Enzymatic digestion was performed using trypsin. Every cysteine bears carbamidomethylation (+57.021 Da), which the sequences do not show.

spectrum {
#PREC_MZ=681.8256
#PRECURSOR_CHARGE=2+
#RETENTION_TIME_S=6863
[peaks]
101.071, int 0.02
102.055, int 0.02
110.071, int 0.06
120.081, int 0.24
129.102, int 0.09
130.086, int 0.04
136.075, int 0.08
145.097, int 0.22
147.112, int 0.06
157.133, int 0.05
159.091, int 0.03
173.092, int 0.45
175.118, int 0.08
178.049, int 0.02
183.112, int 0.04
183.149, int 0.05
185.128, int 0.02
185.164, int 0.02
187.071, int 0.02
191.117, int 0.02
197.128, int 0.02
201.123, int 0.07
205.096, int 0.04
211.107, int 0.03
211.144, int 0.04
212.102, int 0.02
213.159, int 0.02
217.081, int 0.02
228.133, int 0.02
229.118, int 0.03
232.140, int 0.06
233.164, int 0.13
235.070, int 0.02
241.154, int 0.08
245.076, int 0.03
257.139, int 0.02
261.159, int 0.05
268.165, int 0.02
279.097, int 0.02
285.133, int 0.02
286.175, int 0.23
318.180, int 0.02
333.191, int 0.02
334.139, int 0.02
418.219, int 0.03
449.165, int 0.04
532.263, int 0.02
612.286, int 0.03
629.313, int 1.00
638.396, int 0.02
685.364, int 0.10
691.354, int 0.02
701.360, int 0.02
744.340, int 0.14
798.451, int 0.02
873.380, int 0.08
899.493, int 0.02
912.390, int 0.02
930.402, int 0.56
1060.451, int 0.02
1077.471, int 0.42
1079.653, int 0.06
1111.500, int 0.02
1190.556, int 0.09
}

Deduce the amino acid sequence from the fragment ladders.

The precursor's neutral mass is 1361.637 Da, given m/z 681.8256 and charge 2+.

In the y series, reading runs from the C-terminus and begins at water plus a proton (19.018):
y1 175.118: +156.100 = R
y2 232.140: +57.022 = G
y3 418.219: +186.079 = W
y4 532.263: +114.044 = N
y5 629.313: +97.050 = P
y6 744.340: +115.027 = D
y7 873.380: +129.040 = E
y8 930.402: +57.022 = G
y9 1077.471: +147.069 = F
y10 1190.556: +113.085 = L/I
Difference between MH+ and the last y ion: 172.09 = a gap consistent with A + T

The b series is read from the N-terminus and starts from a proton (1.007):
b2 173.092: +172.085 = a gap consistent with A + T
b3 286.175: +113.083 = L/I

These steps get as far as <172.085>LFGEDPNWGR, leaving the gaps open. Mass does not tell L from I, so L stands for either.

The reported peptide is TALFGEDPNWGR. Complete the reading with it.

172.085: TA, 172.085 by calculation
The peptide's calculated mass is 1361.636 Da.

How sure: near certain, 99%
Labelled peaks: y1 175.118, y2 232.140, y3 418.219, y4 532.263, y5 629.313, y6 744.340, y7 873.380, y8 930.402, y9 1077.471, y10 1190.556, b2 173.092, b3 286.175, y5-17 612.286, y8-18 912.390, y9-17 1060.451, b3-18 268.165, a2 145.097, int. AL-28 157.133, int. AL 185.128, int. GE 187.071, int. FG 205.096, int. PN 212.102, int. ED-28 217.081, int. LF-28 233.164, int. ED 245.076, int. LF 261.159, int. LFG 318.180, int. FGE 334.139, int. FGED 449.165, Imm-E 102.055, Imm-F 120.081, Imm-W 159.091